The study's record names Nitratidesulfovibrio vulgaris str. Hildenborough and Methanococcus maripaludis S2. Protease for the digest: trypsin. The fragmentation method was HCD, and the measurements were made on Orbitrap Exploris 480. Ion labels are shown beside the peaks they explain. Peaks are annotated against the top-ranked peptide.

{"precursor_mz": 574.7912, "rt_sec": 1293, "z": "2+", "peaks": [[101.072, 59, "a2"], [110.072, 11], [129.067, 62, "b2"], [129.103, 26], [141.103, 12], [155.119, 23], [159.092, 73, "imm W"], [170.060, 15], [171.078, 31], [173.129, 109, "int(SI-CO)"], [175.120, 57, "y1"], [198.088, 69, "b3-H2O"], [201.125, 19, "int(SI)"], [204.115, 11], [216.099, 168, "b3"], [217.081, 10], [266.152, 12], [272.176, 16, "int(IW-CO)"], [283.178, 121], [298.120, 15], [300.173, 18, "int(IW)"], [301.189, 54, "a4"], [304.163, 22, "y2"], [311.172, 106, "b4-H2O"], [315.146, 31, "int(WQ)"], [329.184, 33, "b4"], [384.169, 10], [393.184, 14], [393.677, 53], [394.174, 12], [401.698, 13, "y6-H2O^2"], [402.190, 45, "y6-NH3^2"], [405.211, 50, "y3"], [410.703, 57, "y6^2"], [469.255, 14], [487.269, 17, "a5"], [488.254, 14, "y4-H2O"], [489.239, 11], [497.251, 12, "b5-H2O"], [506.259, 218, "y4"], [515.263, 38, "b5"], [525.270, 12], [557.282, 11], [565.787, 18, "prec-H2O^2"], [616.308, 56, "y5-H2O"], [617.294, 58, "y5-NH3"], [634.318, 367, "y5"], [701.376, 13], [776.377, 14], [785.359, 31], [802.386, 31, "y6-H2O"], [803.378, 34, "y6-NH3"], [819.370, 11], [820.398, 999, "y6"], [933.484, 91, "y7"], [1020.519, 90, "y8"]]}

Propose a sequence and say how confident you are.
{"GASIWQTTER": "99%"}